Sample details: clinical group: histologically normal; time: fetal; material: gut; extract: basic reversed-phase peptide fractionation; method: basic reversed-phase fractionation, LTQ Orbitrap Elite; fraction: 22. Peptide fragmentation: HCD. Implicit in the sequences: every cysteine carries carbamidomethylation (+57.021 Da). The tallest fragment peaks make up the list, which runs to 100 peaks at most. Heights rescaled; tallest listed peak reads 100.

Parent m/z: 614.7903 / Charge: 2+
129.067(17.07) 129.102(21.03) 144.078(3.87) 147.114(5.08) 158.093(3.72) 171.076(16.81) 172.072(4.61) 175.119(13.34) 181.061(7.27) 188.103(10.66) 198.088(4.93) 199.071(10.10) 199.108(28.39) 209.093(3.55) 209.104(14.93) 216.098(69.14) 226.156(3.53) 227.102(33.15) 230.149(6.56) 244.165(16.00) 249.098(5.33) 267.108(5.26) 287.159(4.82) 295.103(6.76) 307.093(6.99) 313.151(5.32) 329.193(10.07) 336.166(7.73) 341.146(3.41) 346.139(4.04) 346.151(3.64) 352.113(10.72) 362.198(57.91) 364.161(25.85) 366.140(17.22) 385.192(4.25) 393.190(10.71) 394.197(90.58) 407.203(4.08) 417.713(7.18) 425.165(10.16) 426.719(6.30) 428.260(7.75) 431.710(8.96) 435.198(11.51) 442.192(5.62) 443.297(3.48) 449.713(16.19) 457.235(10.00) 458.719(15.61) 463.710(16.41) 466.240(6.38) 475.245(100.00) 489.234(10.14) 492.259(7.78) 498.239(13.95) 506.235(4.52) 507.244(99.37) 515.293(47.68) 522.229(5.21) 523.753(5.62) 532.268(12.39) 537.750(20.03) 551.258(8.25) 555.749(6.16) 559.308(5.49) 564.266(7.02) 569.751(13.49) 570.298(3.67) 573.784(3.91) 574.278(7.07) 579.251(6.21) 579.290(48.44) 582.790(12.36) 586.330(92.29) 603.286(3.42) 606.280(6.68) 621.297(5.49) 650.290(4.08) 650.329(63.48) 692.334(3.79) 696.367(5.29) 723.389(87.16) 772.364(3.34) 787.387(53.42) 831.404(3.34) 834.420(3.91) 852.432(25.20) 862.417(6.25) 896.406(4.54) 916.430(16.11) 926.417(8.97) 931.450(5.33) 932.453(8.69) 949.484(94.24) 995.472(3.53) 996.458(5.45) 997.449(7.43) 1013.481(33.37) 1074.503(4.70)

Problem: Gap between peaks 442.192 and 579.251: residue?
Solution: The distance between the peaks is 137.059, which fits the residue mass of histidine (H), 137.059.

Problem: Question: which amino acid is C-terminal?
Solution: Arginine, written R.

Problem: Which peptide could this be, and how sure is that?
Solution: TNPEHASVAM[Oxidation]R
P(correct): 0.99

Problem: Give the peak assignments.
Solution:
  175.119 y1 +R
  393.190 y3 +AM[Oxidation]
  492.259 y4 +V
  579.290 y5 +S
  650.329 y6 +A
  787.387 y7 +H
  394.197 y7^2
  916.430 y8 +E
  458.719 y8^2
  1013.481 y9 +P
  507.244 y9^2
  564.266 y10^2 +N
  216.098 b2 +TN
  313.151 b3 +P
  442.192 b4 +E
  579.251 b5 +H
  650.290 b6 +A
  158.093 y1-NH3
  329.193 y3-CH4SO
  428.260 y4-CH4SO
  515.293 y5-CH4SO
  586.330 y6-CH4SO
  723.389 y7-CH4SO
  362.198 y7-CH4SO^2
  385.192 y7-H2O^2
  852.432 y8-CH4SO
  426.719 y8-CH4SO^2
  449.713 y8-H2O^2
  949.484 y9-CH4SO
  995.472 y9-H2O
  996.458 y9-NH3
  475.245 y9-CH4SO^2
  498.239 y9-H2O^2
  532.268 y10-CH4SO^2
  555.749 y10-NH3^2
  198.088 b2-H2O
  199.071 b2-NH3
  425.165 b4-NH3
  188.103 a2
  551.258 a5
  582.790 precursor-CH4SO^2
  606.280 precursor-NH3^2
  341.146 NPE internal
  346.151 PEH-H2O internal
  364.161 PEH internal
  435.198 PEHA internal
  522.229 PEHAS internal
  621.297 PEHASV internal